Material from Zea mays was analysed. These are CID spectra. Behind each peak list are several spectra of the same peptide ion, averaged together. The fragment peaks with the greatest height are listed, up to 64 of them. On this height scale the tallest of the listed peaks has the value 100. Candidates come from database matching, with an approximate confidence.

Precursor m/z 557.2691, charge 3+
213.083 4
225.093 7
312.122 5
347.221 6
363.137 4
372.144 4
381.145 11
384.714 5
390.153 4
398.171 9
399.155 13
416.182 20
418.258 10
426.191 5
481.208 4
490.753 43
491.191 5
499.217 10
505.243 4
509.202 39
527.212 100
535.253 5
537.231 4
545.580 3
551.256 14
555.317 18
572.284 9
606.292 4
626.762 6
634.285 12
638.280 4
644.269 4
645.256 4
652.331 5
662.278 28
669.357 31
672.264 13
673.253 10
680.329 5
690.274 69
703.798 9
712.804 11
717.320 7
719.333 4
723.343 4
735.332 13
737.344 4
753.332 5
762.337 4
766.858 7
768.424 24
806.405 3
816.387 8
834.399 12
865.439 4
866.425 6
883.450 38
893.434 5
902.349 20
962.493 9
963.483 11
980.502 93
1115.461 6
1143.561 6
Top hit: HSSSQYPDVNHATVK
Reliability: 99%
Not ruled out: none found
Mods: none | Molecular formula: C71H108N22O25 | Calculated monoisotopic mass: 1668.7856 Da | Explained intensity: 84% | Bond coverage: 14 of 14 | Species: Zea mays
What each peak is:
- y3, 347.22
- y4, 418.26
- y5, 555.32
- y6, 669.36
- y7, 768.42
- y7^2, 384.71
- y8, 883.45
- y9, 980.50
- y9^2, 490.75
- y10, 1143.56
- y10^2, 572.28
- y13^2, 723.34
- y14^2, 766.86
- b2, 225.09
- b3, 312.12
- b4, 399.16
- b5, 527.21
- b6, 690.27
- b8, 902.35
- b10, 1115.46
- b11^2, 626.76
- b12^2, 662.28
- b13^2, 712.80
- b14^2, 762.34
- y6-NH3, 652.33
- y8-H2O, 865.44
- y8-NH3, 866.43
- y9-H2O, 962.49
- y9-NH3, 963.48
- b4-H2O, 381.15
- b5-H2O, 509.20
- b6-H2O, 672.26
- b6-NH3, 673.25
- b13-H2O^2, 703.80
- b14-H2O^2, 753.33
- a5, 499.22
- prec-H2O^3, 551.26
- int(PD), 213.08
- int(SSSQ), 390.15
- int(PDVN), 426.19
- int(PDVNHA), 634.29